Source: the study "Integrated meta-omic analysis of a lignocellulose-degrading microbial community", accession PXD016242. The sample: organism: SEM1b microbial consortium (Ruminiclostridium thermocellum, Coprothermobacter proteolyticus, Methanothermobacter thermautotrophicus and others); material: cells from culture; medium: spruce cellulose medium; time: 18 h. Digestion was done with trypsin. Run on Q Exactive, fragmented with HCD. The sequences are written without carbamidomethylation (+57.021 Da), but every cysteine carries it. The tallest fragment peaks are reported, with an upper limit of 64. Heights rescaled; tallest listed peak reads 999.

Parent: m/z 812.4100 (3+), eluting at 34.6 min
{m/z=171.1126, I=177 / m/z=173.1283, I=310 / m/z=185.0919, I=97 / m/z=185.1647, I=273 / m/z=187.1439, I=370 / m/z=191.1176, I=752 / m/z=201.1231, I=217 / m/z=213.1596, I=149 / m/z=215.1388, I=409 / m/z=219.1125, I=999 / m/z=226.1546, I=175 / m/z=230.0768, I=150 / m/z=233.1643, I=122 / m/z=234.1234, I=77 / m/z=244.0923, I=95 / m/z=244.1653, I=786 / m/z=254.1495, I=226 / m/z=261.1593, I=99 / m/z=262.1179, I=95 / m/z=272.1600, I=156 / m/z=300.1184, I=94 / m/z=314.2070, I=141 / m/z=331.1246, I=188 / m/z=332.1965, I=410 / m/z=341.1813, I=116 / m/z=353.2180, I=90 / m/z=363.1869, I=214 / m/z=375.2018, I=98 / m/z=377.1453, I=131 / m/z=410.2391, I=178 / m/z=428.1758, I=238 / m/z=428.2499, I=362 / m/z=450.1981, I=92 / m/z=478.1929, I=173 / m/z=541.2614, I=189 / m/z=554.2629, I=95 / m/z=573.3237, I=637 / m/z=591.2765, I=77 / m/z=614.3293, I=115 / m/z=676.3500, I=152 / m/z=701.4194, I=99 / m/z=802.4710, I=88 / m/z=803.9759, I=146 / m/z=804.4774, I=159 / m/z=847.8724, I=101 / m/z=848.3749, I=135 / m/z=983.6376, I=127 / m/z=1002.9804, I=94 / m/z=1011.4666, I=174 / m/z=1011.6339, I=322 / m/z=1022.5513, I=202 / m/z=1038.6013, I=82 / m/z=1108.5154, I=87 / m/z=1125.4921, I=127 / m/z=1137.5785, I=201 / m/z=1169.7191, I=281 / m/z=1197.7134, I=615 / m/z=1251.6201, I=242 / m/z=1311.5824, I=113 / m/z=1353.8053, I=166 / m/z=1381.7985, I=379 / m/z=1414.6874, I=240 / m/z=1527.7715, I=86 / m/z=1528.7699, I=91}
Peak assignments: 191.1176 a2 | 219.1125 b2 | 314.2070 internal-IVT | 331.1246 internal-TDN | 332.1965 b3 | 363.1869 y3 | 375.2018 internal-NFL | 377.1453 internal-DNF | 478.1929 internal-TDNF | 573.3237 y5 | 701.4194 y6 | 802.4710 y7 | 1002.9804 y17^2+ | 1022.5513 y9 | 1137.5785 y10 | 1251.6201 y11 | 1414.6874 y12 | 1527.7715 y13 | 1528.7699 y13 isotope
Putative peptide: AFIVTDNFLYNN[+0.9840]GYTKPITDK (98%)
Mods: deamidation on N12; Elemental formula: C113H167N25O35; Calculated monoisotopic mass: 2434.2056 Da; Precursor mass error: +1.0 ppm; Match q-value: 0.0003; Neutral mass: 2434.208 Da; Order not fixed by the main ion series: A1-F2, T5-F8, G13-Y14, P17-I18, T19-K21